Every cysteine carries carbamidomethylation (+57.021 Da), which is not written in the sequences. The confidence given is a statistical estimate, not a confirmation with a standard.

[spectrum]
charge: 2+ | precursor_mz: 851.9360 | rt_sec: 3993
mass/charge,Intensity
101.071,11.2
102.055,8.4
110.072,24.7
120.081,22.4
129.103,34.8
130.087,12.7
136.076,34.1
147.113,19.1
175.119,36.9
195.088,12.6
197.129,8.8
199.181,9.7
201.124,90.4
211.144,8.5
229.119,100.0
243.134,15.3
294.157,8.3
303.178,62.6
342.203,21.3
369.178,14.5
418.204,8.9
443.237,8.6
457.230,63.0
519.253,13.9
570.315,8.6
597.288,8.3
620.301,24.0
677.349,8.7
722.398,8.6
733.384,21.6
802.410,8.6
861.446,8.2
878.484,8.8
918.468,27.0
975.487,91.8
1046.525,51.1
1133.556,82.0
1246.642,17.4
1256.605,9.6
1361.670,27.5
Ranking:
1) DIIDLSAGGQLTTDQR: near certain, 99%
Molecular formula: C70H119N21O28
Calculated monoisotopic mass: 1701.8533 Da
Share of listed intensity explained: 72%
Source protein: Ras GTPase-activating-like protein IQGAP1 (IQGAP1, P46940)
Protein positions: 1207-1222
Neutral mass: 1701.857 Da
Residues the ladder does not order: D1-I2
Ions assigned:
* 101.071 = imm. Q
* 175.119 = y1
* 201.124 = a2
* 229.119 = b2
* 303.178 = y2
* 342.203 = b3
* 418.204 = y3
* 457.230 = b4
* 519.253 = y4
* 570.315 = b5
* 620.301 = y5
* 733.384 = y6
* 861.446 = y7
* 918.468 = y8
* 975.487 = y9
* 1046.525 = y10
* 1133.556 = y11
* 1246.642 = y12
* 1361.670 = y13

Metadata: Sampled organism(s): Homo sapiens. The sample: material: bladder tissue; method: LC-MS/MS, Q Exactive HF. Fragmentation method: HCD.